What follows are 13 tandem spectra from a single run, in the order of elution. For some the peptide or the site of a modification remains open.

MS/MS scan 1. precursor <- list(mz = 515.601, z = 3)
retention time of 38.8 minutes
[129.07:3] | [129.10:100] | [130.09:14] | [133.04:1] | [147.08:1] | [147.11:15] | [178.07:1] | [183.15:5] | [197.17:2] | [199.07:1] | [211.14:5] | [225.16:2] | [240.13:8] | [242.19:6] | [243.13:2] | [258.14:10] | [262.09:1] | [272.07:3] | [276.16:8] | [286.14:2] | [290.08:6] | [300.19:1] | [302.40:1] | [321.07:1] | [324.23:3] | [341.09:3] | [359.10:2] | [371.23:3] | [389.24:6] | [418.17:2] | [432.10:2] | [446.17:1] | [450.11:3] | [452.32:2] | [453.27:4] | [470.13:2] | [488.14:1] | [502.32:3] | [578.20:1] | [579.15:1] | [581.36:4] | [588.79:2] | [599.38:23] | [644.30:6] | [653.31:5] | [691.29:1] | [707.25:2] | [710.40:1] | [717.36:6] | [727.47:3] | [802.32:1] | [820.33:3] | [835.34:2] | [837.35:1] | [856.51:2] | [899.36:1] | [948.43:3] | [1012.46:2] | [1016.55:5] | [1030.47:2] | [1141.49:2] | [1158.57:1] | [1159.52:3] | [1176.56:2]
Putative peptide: KLQARHM(ox)QMQEK picked at isotope +1 [0.40]; KLQARHMQM(ox)QEK picked at isotope +1 [0.30]; something unlisted [0.30]
Same sequence; the site is what is uncertain.
Labelled peaks (first sequence):
[129.07:3] = none | [129.10:100] = y1-H2O | [130.09:14] = y1-NH3 | [133.04:1] = none | [147.08:1] = none | [147.11:15] = y1 | [178.07:1] = none | [183.15:5] = none | [197.17:2] = none | [199.07:1] = none | [211.14:5] = none | [225.16:2] = b2-NH3 | [240.13:8] = none | [242.19:6] = b2 | [243.13:2] = none | [258.14:10] = y2-H2O | [262.09:1] = none | [272.07:3] = none | [276.16:8] = y2 | [286.14:2] = none | [290.08:6] = none | [300.19:1] = none | [302.40:1] = none | [321.07:1] = none | [324.23:3] = none | [341.09:3] = none | [359.10:2] = none | [371.23:3] = none | [389.24:6] = none | [418.17:2] = none | [432.10:2] = none | [446.17:1] = none | [450.11:3] = none | [452.32:2] = none | [453.27:4] = none | [470.13:2] = none | [488.14:1] = none | [502.32:3] = none | [578.20:1] = none | [579.15:1] = none | [581.36:4] = none | [588.79:2] = none | [599.38:23] = none | [644.30:6] = none | [653.31:5] = none | [691.29:1] = none | [707.25:2] = none | [710.40:1] = none | [717.36:6] = none | [727.47:3] = none | [802.32:1] = none | [820.33:3] = none | [835.34:2] = none | [837.35:1] = none | [856.51:2] = none | [899.36:1] = none | [948.43:3] = none | [1012.46:2] = none | [1016.55:5] = none | [1030.47:2] = none | [1141.49:2] = none | [1158.57:1] = none | [1159.52:3] = none | [1176.56:2] = none

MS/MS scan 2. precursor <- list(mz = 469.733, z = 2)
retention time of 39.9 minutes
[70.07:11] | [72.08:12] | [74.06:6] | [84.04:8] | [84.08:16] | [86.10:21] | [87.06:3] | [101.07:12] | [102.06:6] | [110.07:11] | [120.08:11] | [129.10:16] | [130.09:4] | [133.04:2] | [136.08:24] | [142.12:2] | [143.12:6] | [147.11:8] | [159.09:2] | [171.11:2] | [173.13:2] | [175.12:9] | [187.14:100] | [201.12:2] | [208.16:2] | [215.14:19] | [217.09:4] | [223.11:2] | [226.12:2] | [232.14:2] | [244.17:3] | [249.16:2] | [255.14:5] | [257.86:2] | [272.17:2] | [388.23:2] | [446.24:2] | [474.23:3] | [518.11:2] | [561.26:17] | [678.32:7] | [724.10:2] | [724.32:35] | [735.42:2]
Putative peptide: TLYSS(fo)SPR [0.40]; TLYSSS(fo)PR [0.40]; TLYS(fo)SSPR [0.10]
Same sequence; the site is what is uncertain.
Labelled peaks (first sequence):
[70.07:11] = imm. P | [72.08:12] = none | [74.06:6] = a1 | [84.04:8] = none | [84.08:16] = none | [86.10:21] = imm. L/I | [87.06:3] = none | [101.07:12] = none | [102.06:6] = none | [110.07:11] = none | [120.08:11] = none | [129.10:16] = none | [130.09:4] = none | [133.04:2] = none | [136.08:24] = imm. Y | [142.12:2] = none | [143.12:6] = none | [147.11:8] = none | [159.09:2] = none | [171.11:2] = none | [173.13:2] = none | [175.12:9] = y1 | [187.14:100] = a2 | [201.12:2] = none | [208.16:2] = none | [215.14:19] = b2 | [217.09:4] = none | [223.11:2] = none | [226.12:2] = none | [232.14:2] = none | [244.17:3] = none | [249.16:2] = none | [255.14:5] = y2-NH3 | [257.86:2] = none | [272.17:2] = y2 | [388.23:2] = none | [446.24:2] = none | [474.23:3] = y4 | [518.11:2] = none | [561.26:17] = y5 | [678.32:7] = none | [724.10:2] = none | [724.32:35] = y6 | [735.42:2] = none

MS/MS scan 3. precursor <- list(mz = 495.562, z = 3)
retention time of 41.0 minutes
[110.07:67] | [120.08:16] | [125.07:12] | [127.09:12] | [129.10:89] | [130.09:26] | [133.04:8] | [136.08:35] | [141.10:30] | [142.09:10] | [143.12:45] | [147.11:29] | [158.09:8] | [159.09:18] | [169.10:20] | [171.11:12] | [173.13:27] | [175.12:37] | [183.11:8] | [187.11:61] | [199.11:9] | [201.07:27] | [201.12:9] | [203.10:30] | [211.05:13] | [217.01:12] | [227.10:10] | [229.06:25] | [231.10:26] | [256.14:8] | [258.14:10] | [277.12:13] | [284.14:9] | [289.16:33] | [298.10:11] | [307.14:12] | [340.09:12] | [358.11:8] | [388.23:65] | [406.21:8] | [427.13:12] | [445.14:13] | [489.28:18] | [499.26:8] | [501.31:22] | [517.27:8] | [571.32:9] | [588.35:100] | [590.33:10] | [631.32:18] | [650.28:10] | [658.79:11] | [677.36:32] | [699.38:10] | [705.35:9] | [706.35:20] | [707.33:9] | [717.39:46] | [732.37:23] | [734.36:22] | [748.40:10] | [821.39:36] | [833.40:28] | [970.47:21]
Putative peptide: APWC(cam)HTTNS(fo)QVR [0.85]; something unlisted [0.15]
Labelled peaks:
[110.07:67] = imm. H | [120.08:16] = none | [125.07:12] = none | [127.09:12] = none | [129.10:89] = none | [130.09:26] = none | [133.04:8] = imm. C(cam) | [136.08:35] = none | [141.10:30] = a2 | [142.09:10] = none | [143.12:45] = none | [147.11:29] = none | [158.09:8] = y1-NH3 | [159.09:18] = imm. W | [169.10:20] = b2 | [171.11:12] = none | [173.13:27] = none | [175.12:37] = y1 | [183.11:8] = none | [187.11:61] = none | [199.11:9] = none | [201.07:27] = none | [201.12:9] = none | [203.10:30] = none | [211.05:13] = none | [217.01:12] = none | [227.10:10] = none | [229.06:25] = none | [231.10:26] = none | [256.14:8] = none | [258.14:10] = none | [277.12:13] = none | [284.14:9] = none | [289.16:33] = none | [298.10:11] = none | [307.14:12] = none | [340.09:12] = none | [358.11:8] = none | [388.23:65] = none | [406.21:8] = none | [427.13:12] = none | [445.14:13] = none | [489.28:18] = none | [499.26:8] = y4-H2O | [501.31:22] = none | [517.27:8] = y4 | [571.32:9] = none | [588.35:100] = none | [590.33:10] = none | [631.32:18] = y5 | [650.28:10] = y10-NH3++ | [658.79:11] = y10++ | [677.36:32] = none | [699.38:10] = none | [705.35:9] = none | [706.35:20] = none | [707.33:9] = y11++ | [717.39:46] = none | [732.37:23] = y6 | [734.36:22] = none | [748.40:10] = none | [821.39:36] = none | [833.40:28] = y7 | [970.47:21] = y8

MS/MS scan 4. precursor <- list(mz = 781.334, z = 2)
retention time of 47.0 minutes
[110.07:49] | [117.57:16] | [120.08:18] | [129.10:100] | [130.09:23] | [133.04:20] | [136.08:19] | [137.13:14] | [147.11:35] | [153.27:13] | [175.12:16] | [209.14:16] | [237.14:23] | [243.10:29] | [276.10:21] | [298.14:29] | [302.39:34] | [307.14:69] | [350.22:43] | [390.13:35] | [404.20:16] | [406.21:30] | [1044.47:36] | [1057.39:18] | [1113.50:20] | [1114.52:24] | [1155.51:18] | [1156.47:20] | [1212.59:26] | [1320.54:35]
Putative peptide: (fo)-DVM(ox)QGTDEHVVC(cam)K [0.85]; something unlisted [0.15]
Labelled peaks:
[110.07:49] = imm. H | [117.57:16] = none | [120.08:18] = none | [129.10:100] = y1-H2O | [130.09:23] = y1-NH3 | [133.04:20] = imm. C(cam) | [136.08:19] = none | [137.13:14] = none | [147.11:35] = y1 | [153.27:13] = none | [175.12:16] = none | [209.14:16] = internal HV-CO | [237.14:23] = internal HV | [243.10:29] = b2 | [276.10:21] = internal M(ox)Q | [298.14:29] = none | [302.39:34] = none | [307.14:69] = y2 | [350.22:43] = none | [390.13:35] = b3 | [404.20:16] = none | [406.21:30] = y3 | [1044.47:36] = y9 | [1057.39:18] = b9 | [1113.50:20] = none | [1114.52:24] = none | [1155.51:18] = y10-NH3 | [1156.47:20] = b10 | [1212.59:26] = none | [1320.54:35] = none

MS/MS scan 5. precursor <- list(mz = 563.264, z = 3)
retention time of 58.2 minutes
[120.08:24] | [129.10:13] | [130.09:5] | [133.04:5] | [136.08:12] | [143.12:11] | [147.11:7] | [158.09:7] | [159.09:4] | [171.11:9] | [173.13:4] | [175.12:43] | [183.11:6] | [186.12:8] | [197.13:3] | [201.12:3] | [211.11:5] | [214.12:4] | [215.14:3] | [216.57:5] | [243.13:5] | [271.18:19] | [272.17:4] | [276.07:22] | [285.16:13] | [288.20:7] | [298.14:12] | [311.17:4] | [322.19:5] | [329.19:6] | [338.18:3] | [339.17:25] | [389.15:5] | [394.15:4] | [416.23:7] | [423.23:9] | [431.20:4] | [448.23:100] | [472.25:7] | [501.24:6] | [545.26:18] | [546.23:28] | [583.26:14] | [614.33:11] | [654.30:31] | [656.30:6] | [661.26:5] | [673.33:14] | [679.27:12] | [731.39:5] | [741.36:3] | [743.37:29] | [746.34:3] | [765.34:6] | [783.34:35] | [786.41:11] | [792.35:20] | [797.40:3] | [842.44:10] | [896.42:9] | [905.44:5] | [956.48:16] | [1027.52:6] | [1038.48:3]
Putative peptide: KC(cam)STSS(fo)LLEAC(cam)TFR [0.60]; KC(cam)S(fo)TSSLLEAC(cam)TFR [0.10]; KC(cam)STS(fo)SLLEAC(cam)TFR [0.10]; KC(cam)ST(fo)SSLLEAC(cam)TFR [0.05]
Same sequence; the site is what is uncertain.
Labelled peaks (first sequence):
[120.08:24] = imm. F | [129.10:13] = none | [130.09:5] = none | [133.04:5] = imm. C(cam) | [136.08:12] = none | [143.12:11] = none | [147.11:7] = none | [158.09:7] = y1-NH3 | [159.09:4] = none | [171.11:9] = none | [173.13:4] = none | [175.12:43] = y1 | [183.11:6] = none | [186.12:8] = none | [197.13:3] = none | [201.12:3] = none | [211.11:5] = none | [214.12:4] = none | [215.14:3] = none | [216.57:5] = none | [243.13:5] = none | [271.18:19] = none | [272.17:4] = none | [276.07:22] = none | [285.16:13] = none | [288.20:7] = none | [298.14:12] = none | [311.17:4] = none | [322.19:5] = y2 | [329.19:6] = none | [338.18:3] = none | [339.17:25] = none | [389.15:5] = none | [394.15:4] = none | [416.23:7] = none | [423.23:9] = y3 | [431.20:4] = none | [448.23:100] = none | [472.25:7] = none | [501.24:6] = none | [545.26:18] = none | [546.23:28] = b5-H2O | [583.26:14] = y4 | [614.33:11] = none | [654.30:31] = y5 | [656.30:6] = none | [661.26:5] = b6-H2O | [673.33:14] = none | [679.27:12] = b6 | [731.39:5] = none | [741.36:3] = none | [743.37:29] = none | [746.34:3] = none | [765.34:6] = y6-H2O | [783.34:35] = y6 | [786.41:11] = none | [792.35:20] = b7 | [797.40:3] = none | [842.44:10] = none | [896.42:9] = y7 | [905.44:5] = b8 | [956.48:16] = none | [1027.52:6] = none | [1038.48:3] = none

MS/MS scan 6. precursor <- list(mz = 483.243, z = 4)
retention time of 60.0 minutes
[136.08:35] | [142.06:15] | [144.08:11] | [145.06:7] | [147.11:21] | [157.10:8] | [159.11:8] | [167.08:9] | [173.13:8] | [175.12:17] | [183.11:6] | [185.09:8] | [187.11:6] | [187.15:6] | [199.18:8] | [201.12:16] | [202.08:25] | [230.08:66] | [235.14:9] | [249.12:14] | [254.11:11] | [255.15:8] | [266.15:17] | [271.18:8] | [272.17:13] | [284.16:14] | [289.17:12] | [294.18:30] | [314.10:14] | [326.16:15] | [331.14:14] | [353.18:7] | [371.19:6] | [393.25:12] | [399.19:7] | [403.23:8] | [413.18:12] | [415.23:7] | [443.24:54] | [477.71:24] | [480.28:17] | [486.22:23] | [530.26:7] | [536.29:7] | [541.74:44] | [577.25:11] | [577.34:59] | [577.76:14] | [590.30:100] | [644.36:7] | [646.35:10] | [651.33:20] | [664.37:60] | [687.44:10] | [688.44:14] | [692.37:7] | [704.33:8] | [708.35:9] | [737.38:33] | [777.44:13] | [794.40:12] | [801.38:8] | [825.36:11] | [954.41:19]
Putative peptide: not identified

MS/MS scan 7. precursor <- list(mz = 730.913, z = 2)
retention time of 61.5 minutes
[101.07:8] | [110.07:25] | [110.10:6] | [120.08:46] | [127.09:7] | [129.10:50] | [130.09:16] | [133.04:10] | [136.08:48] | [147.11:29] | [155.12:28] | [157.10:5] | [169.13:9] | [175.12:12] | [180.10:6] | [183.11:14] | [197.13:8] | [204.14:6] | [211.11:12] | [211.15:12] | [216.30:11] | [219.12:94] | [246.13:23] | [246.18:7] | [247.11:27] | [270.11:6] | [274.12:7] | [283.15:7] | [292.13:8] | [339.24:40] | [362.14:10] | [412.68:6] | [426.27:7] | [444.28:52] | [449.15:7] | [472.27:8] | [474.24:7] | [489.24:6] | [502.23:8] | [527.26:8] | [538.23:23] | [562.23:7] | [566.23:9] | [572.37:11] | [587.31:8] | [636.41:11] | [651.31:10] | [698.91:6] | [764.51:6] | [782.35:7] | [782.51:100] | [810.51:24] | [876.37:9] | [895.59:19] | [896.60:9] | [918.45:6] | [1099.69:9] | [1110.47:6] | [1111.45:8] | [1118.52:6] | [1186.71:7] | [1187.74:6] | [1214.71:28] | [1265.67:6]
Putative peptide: M(ox)VS(fo)GFIPLKPTVK [0.90]
Labelled peaks:
[101.07:8] = none | [110.07:25] = none | [110.10:6] = none | [120.08:46] = imm. F | [127.09:7] = none | [129.10:50] = y1-H2O | [130.09:16] = y1-NH3 | [133.04:10] = none | [136.08:48] = none | [147.11:29] = y1 | [155.12:28] = none | [157.10:5] = none | [169.13:9] = none | [175.12:12] = none | [180.10:6] = none | [183.11:14] = b2-CH4SO | [197.13:8] = none | [204.14:6] = none | [211.11:12] = none | [211.15:12] = internal IP | [216.30:11] = none | [219.12:94] = a2 | [246.13:23] = none | [246.18:7] = y2 | [247.11:27] = b2 | [270.11:6] = none | [274.12:7] = none | [283.15:7] = none | [292.13:8] = none | [339.24:40] = internal PLK | [362.14:10] = b3 | [412.68:6] = none | [426.27:7] = y4-H2O | [444.28:52] = y4 | [449.15:7] = none | [472.27:8] = none | [474.24:7] = none | [489.24:6] = none | [502.23:8] = b5-CH4SO | [527.26:8] = none | [538.23:23] = a5 | [562.23:7] = none | [566.23:9] = b5 | [572.37:11] = y5 | [587.31:8] = none | [636.41:11] = internal PLKPTV | [651.31:10] = none | [698.91:6] = precursor-CH4SO++ | [764.51:6] = y7-H2O | [782.35:7] = none | [782.51:100] = y7 | [810.51:24] = none | [876.37:9] = none | [895.59:19] = y8 | [896.60:9] = none | [918.45:6] = none | [1099.69:9] = y10 | [1110.47:6] = none | [1111.45:8] = none | [1118.52:6] = none | [1186.71:7] = none | [1187.74:6] = none | [1214.71:28] = y11 | [1265.67:6] = none

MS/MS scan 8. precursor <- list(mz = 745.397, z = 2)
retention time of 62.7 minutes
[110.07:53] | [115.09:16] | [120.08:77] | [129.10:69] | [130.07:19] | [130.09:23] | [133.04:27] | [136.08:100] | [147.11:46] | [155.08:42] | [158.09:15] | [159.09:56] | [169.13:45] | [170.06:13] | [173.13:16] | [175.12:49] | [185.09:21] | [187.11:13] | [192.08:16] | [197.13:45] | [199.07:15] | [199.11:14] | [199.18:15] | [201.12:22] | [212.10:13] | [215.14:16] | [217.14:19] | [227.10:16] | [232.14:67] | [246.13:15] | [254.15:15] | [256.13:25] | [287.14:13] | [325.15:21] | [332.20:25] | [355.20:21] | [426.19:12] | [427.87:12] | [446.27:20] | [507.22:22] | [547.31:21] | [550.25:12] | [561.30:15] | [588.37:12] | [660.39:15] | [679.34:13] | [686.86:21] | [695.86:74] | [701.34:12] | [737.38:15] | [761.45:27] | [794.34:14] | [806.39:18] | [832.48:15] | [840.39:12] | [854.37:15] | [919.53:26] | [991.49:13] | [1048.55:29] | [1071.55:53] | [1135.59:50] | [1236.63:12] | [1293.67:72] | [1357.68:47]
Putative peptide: VPGTST(fo)SATLTGLTR [0.80]; VPGTS(fo)TSATLTGLTR [0.05]; VPGTSTS(fo)ATLTGLTR [0.05]
Same sequence; the site is what is uncertain.
Labelled peaks (first sequence):
[110.07:53] = none | [115.09:16] = none | [120.08:77] = none | [129.10:69] = none | [130.07:19] = none | [130.09:23] = none | [133.04:27] = none | [136.08:100] = none | [147.11:46] = none | [155.08:42] = none | [158.09:15] = y1-NH3 | [159.09:56] = none | [169.13:45] = a2 | [170.06:13] = none | [173.13:16] = none | [175.12:49] = y1 | [185.09:21] = none | [187.11:13] = none | [192.08:16] = none | [197.13:45] = b2 | [199.07:15] = none | [199.11:14] = none | [199.18:15] = none | [201.12:22] = none | [212.10:13] = none | [215.14:16] = none | [217.14:19] = none | [227.10:16] = none | [232.14:67] = none | [246.13:15] = none | [254.15:15] = b3 | [256.13:25] = internal PGT | [287.14:13] = none | [325.15:21] = none | [332.20:25] = none | [355.20:21] = b4 | [426.19:12] = none | [427.87:12] = none | [446.27:20] = y4 | [507.22:22] = none | [547.31:21] = y5 | [550.25:12] = none | [561.30:15] = none | [588.37:12] = none | [660.39:15] = y6 | [679.34:13] = none | [686.86:21] = y14-H2O++ | [695.86:74] = y14++ | [701.34:12] = none | [737.38:15] = none | [761.45:27] = y7 | [794.34:14] = none | [806.39:18] = none | [832.48:15] = y8 | [840.39:12] = none | [854.37:15] = none | [919.53:26] = y9 | [991.49:13] = none | [1048.55:29] = y10 | [1071.55:53] = none | [1135.59:50] = y11 | [1236.63:12] = y12 | [1293.67:72] = y13 | [1357.68:47] = none

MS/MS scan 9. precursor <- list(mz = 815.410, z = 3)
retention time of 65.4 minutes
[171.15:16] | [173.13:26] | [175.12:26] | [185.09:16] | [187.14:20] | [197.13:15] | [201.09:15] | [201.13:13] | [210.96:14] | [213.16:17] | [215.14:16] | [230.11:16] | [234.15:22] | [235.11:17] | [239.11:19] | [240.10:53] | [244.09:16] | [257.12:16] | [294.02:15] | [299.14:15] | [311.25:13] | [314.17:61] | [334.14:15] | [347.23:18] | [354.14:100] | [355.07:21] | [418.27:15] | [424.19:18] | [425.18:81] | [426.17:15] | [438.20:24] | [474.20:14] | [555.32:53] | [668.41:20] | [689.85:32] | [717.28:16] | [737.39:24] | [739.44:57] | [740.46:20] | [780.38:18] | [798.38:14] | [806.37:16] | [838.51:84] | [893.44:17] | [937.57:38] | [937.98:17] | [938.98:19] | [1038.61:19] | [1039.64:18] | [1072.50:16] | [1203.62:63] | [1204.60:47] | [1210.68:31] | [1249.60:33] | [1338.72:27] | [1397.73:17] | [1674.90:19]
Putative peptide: QQNAQGGFSSTQD(cam)TVVALHALSK [0.85]; something unlisted [0.15]
Labelled peaks:
[171.15:16] = none | [173.13:26] = none | [175.12:26] = none | [185.09:16] = none | [187.14:20] = none | [197.13:15] = none | [201.09:15] = none | [201.13:13] = y4-NH3++ | [210.96:14] = none | [213.16:17] = none | [215.14:16] = none | [230.11:16] = internal TQ | [234.15:22] = y2 | [235.11:17] = internal FS | [239.11:19] = b2-H2O | [240.10:53] = b2-NH3 | [244.09:16] = none | [257.12:16] = b2 | [294.02:15] = none | [299.14:15] = none | [311.25:13] = none | [314.17:61] = none | [334.14:15] = none | [347.23:18] = y3 | [354.14:100] = b3-NH3 | [355.07:21] = none | [418.27:15] = y4 | [424.19:18] = b4-H2O | [425.18:81] = b4-NH3 | [426.17:15] = none | [438.20:24] = none | [474.20:14] = none | [555.32:53] = y5 | [668.41:20] = y6 | [689.85:32] = none | [717.28:16] = none | [737.39:24] = none | [739.44:57] = y7 | [740.46:20] = none | [780.38:18] = none | [798.38:14] = none | [806.37:16] = none | [838.51:84] = y8 | [893.44:17] = none | [937.57:38] = y9 | [937.98:17] = y18++ | [938.98:19] = none | [1038.61:19] = y10 | [1039.64:18] = none | [1072.50:16] = none | [1203.62:63] = none | [1204.60:47] = none | [1210.68:31] = y11 | [1249.60:33] = none | [1338.72:27] = y12 | [1397.73:17] = none | [1674.90:19] = none

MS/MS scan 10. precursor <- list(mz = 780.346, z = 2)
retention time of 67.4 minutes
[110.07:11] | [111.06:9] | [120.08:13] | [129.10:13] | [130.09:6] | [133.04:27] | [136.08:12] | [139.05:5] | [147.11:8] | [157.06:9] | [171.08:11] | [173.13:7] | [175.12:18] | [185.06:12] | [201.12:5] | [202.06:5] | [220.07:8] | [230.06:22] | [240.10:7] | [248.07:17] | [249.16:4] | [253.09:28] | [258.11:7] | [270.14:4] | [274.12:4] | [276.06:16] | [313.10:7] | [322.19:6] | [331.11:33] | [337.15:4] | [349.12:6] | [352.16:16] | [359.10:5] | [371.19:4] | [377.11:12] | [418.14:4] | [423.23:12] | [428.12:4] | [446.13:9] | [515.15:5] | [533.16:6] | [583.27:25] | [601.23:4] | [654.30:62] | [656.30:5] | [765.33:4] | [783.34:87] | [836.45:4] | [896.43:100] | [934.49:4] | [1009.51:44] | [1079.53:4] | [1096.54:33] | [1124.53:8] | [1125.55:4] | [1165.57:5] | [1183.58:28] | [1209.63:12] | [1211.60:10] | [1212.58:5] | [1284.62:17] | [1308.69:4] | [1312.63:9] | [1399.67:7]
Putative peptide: none found

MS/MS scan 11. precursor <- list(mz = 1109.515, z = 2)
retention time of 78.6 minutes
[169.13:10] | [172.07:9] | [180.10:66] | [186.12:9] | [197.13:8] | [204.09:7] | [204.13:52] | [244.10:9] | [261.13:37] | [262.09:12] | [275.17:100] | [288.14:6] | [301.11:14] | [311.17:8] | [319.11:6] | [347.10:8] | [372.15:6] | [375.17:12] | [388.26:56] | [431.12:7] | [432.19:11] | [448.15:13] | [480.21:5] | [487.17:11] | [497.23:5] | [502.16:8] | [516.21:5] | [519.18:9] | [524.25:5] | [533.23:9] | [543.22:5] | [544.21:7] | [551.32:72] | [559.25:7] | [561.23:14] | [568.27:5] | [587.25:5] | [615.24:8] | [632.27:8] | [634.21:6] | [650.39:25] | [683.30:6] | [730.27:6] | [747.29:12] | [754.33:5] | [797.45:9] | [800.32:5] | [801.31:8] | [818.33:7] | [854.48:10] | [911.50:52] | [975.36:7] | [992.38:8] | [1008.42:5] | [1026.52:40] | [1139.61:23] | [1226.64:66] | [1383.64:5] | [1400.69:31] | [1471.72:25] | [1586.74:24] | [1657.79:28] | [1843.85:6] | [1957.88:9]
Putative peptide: (carb)-IMNGEADAM(ox)SLDGGFVYIAGK [0.70]; something unlisted [0.30]
Labelled peaks:
[169.13:10] = none | [172.07:9] = internal NG | [180.10:66] = none | [186.12:9] = y2-H2O | [197.13:8] = none | [204.09:7] = none | [204.13:52] = y2 | [244.10:9] = none | [261.13:37] = none | [262.09:12] = none | [275.17:100] = y3 | [288.14:6] = b2 | [301.11:14] = internal NGE | [311.17:8] = none | [319.11:6] = none | [347.10:8] = none | [372.15:6] = internal NGEA | [375.17:12] = none | [388.26:56] = y4 | [431.12:7] = none | [432.19:11] = none | [448.15:13] = none | [480.21:5] = none | [487.17:11] = none | [497.23:5] = none | [502.16:8] = none | [516.21:5] = none | [519.18:9] = none | [524.25:5] = none | [533.23:9] = none | [543.22:5] = none | [544.21:7] = none | [551.32:72] = y5 | [559.25:7] = none | [561.23:14] = none | [568.27:5] = none | [587.25:5] = none | [615.24:8] = none | [632.27:8] = none | [634.21:6] = none | [650.39:25] = y6 | [683.30:6] = none | [730.27:6] = none | [747.29:12] = none | [754.33:5] = none | [797.45:9] = y7 | [800.32:5] = none | [801.31:8] = none | [818.33:7] = none | [854.48:10] = y8 | [911.50:52] = y9 | [975.36:7] = b9-NH3 | [992.38:8] = b9 | [1008.42:5] = none | [1026.52:40] = y10 | [1139.61:23] = y11 | [1226.64:66] = y12 | [1383.64:5] = none | [1400.69:31] = none | [1471.72:25] = none | [1586.74:24] = none | [1657.79:28] = none | [1843.85:6] = none | [1957.88:9] = none

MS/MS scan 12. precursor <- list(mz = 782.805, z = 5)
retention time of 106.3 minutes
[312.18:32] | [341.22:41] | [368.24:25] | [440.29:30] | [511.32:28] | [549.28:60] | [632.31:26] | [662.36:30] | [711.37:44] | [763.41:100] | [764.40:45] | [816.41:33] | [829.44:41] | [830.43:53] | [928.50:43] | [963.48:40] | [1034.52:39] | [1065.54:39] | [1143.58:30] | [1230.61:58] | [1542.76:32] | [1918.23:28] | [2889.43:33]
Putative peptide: NLLVALKDFHSEYIVSASNFTSQLSSQVEQFLHR picked at isotope +2 [0.65]; NLLVALKDFHSEYIVSASN(deam)FTSQLSSQVEQFLHR picked at isotope +1 [0.20]
The extra dalton could be deamidation or an isotope peak.
Labelled peaks (first sequence):
[312.18:32] = y2 | [341.22:41] = b3 | [368.24:25] = b7-NH3++ | [440.29:30] = b4 | [511.32:28] = b5 | [549.28:60] = none | [632.31:26] = none | [662.36:30] = none | [711.37:44] = none | [763.41:100] = none | [764.40:45] = none | [816.41:33] = none | [829.44:41] = y6 | [830.43:53] = y14++ | [928.50:43] = y7 | [963.48:40] = none | [1034.52:39] = none | [1065.54:39] = none | [1143.58:30] = y9 | [1230.61:58] = y10 | [1542.76:32] = none | [1918.23:28] = none | [2889.43:33] = none

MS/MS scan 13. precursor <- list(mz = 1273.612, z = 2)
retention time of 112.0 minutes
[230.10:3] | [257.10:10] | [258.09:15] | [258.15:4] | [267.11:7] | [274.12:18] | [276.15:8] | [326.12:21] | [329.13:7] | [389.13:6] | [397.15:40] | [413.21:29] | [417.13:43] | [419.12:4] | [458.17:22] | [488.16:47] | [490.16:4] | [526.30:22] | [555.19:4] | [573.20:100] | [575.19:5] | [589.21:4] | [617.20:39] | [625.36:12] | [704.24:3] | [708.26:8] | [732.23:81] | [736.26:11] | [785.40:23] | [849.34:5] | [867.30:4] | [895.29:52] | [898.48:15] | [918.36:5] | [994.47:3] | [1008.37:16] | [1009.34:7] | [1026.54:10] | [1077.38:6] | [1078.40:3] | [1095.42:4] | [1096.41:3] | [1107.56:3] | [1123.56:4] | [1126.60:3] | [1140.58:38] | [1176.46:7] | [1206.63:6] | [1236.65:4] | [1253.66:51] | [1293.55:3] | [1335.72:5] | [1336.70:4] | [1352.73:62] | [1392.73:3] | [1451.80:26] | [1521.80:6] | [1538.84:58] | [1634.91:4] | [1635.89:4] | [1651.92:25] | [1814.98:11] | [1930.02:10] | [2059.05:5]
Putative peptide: (fo)-MPC(cam)AEDYLSVVLNQLC(cam)VLHEK [0.90]
Labelled peaks:
[230.10:3] = internal PC(cam)-CO | [257.10:10] = b2 | [258.09:15] = internal PC(cam) | [258.15:4] = y2-H2O | [267.11:7] = internal HE | [274.12:18] = internal LC(cam) | [276.15:8] = y2 | [326.12:21] = none | [329.13:7] = internal PC(cam)A | [389.13:6] = a3 | [397.15:40] = none | [413.21:29] = y3 | [417.13:43] = b3 | [419.12:4] = none | [458.17:22] = internal PC(cam)AE | [488.16:47] = b4 | [490.16:4] = none | [526.30:22] = y4 | [555.19:4] = none | [573.20:100] = internal PC(cam)AED | [575.19:5] = none | [589.21:4] = a5 | [617.20:39] = b5 | [625.36:12] = y5 | [704.24:3] = a6 | [708.26:8] = none | [732.23:81] = b6 | [736.26:11] = internal PC(cam)AEDY | [785.40:23] = y6 | [849.34:5] = none | [867.30:4] = a7 | [895.29:52] = b7 | [898.48:15] = y7 | [918.36:5] = none | [994.47:3] = none | [1008.37:16] = b8 | [1009.34:7] = none | [1026.54:10] = y8 | [1077.38:6] = none | [1078.40:3] = none | [1095.42:4] = none | [1096.41:3] = none | [1107.56:3] = none | [1123.56:4] = y9-NH3 | [1126.60:3] = none | [1140.58:38] = y9 | [1176.46:7] = b10-H2O | [1206.63:6] = none | [1236.65:4] = none | [1253.66:51] = y10 | [1293.55:3] = b11 | [1335.72:5] = none | [1336.70:4] = none | [1352.73:62] = y11 | [1392.73:3] = none | [1451.80:26] = y12 | [1521.80:6] = y13-NH3 | [1538.84:58] = y13 | [1634.91:4] = none | [1635.89:4] = none | [1651.92:25] = y14 | [1814.98:11] = y15 | [1930.02:10] = y16 | [2059.05:5] = y17

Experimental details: Sampled organism(s): Homo sapiens. Experimental condition: material: wound fluid; clinical group: fingertip amputation wound; treatment: silicone finger cap. Digestion: trypsin. These spectra were measured on Q Exactive HF.